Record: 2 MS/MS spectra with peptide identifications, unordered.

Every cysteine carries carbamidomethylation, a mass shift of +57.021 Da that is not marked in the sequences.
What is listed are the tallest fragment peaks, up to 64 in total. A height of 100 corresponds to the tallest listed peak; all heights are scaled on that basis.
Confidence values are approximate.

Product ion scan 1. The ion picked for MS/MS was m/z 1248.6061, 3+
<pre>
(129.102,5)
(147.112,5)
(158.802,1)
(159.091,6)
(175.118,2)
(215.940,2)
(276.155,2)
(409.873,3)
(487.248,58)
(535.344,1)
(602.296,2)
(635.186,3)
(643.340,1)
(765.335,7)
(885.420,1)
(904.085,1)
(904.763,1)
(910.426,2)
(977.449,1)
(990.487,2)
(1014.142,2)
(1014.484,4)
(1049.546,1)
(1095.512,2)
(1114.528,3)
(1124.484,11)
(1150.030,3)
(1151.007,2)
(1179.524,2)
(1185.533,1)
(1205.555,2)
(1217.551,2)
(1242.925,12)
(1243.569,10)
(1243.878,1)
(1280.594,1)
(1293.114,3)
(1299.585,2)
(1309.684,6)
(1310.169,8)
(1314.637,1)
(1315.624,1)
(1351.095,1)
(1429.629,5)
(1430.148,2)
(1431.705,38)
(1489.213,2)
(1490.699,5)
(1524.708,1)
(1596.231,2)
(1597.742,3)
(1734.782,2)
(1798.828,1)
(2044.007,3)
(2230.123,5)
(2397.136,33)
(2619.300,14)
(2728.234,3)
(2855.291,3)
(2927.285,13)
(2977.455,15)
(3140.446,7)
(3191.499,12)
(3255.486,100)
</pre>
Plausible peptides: {"RYCVRPNSGIIDAGASINVSVM[+15.9949]LQPFDYDPNEK as its M+2 isotope": "fairly high, 90%"}
Theoretical neutral mass: 3740.7927 Da
Fragment assignments:
129.10	y1-H2O
147.11	y1
276.16	y2
487.25	y4
602.30	b10 2+
765.34	y6
1124.48	y9
1431.71	b12
1489.21	b27 2+
2044.01	b19
2230.12	b21
2977.46	b27
3255.49	b29

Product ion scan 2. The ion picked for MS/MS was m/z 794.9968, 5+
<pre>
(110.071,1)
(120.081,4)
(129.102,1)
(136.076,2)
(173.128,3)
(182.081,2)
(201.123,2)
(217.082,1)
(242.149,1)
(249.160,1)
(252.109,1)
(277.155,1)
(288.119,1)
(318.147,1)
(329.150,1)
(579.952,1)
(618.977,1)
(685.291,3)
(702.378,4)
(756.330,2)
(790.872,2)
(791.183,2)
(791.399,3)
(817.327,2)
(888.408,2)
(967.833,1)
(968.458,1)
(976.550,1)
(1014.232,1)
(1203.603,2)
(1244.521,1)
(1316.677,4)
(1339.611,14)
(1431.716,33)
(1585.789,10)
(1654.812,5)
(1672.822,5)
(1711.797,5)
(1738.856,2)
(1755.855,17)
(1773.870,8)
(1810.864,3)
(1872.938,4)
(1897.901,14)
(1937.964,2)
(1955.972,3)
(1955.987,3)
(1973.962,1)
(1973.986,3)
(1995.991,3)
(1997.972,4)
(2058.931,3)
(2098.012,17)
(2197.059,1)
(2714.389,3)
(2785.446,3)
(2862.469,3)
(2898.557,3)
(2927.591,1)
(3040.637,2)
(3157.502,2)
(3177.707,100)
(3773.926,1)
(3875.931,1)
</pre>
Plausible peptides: {"RYCVRPNSGIIDPGSTVTVSVMLQPFDYDPNEKSK as its M+1 isotope": "fairly high, 90%"}
Theoretical neutral mass: 3968.9401 Da; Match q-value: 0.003
Fragment assignments:
120.08	imm(F)
129.10	y1-H2O
136.08	imm(Y)
173.13	int TV-CO
201.12	int TV
242.15	int LQ
318.15	int SVM
702.38	y6
1203.60	b10
1316.68	b11
1339.61	y11
1431.72	b12
1585.79	b14
1654.81	b15-H2O
1672.82	b15
1711.80	y14
1755.86	b16-H2O
1773.87	b16
1810.86	y15
1872.94	b17
1897.90	y16
1955.97	b18-H2O
1973.99	b18
2098.01	y18

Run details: Sample from Homo sapiens. The study identifies interaction partners of the ER protein PDZD8 and of Protrudin (ZFYVE27) to characterise an ER–late endosome membrane contact site. Endogenous proteins were immunoprecipitated from crosslinked HCT116 cells with anti-PDZD8 or anti-Protrudin antibodies, or without antibody as control, in three biological replicates each, and analysed by label-free mass spectrometry. The sample was digested using trypsin. Instrument for these spectra: Q Exactive Plus. Fragment peaks have been charge-reduced to 1+ wherever their charge could be determined.